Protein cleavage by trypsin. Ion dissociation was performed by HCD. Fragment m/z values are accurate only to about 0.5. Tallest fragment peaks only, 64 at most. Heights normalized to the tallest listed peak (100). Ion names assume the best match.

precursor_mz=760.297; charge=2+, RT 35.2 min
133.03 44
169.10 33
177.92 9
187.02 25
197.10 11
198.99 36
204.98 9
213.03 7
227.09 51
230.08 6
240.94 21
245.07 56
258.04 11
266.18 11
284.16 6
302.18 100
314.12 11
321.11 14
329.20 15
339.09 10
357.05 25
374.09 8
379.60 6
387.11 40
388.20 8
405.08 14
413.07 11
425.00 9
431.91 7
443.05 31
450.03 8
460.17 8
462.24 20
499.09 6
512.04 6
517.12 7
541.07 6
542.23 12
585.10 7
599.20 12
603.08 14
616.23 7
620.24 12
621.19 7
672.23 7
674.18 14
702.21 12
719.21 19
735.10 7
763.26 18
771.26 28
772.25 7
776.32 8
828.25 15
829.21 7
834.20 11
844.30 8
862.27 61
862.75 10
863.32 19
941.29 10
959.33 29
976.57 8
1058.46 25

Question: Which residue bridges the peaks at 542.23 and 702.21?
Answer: The observed gap, 159.98, agrees with the residue mass of cysteine (C) with carbamidomethylation, 160.03.

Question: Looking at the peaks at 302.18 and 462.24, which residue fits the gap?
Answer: A gap of 160.06 fits cysteine (C) with carbamidomethylation, residue mass 160.03.

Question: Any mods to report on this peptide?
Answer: The answer is yes: carbamidomethylation on C6, carbamidomethylation on C7 and carbamidomethylation on C10.

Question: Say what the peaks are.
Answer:
204.98  y2 +EG
302.18  y3 +P
462.24  y4 +C[Carbamidomethyl]
197.10  b2 +VP
413.07  b4 +TD
542.23  b5 +E
702.21  b6 +C[Carbamidomethyl]
862.27  b7 +C[Carbamidomethyl]
959.33  b8 +P
1058.46  b9 +V
187.02  y2-H2O
284.16  y3-H2O
844.30  b7-H2O
941.29  b8-H2O
169.10  a2

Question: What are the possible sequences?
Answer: VPTDEC[Carbamidomethyl]C[Carbamidomethyl]PVC[Carbamidomethyl]PEG, probability 99%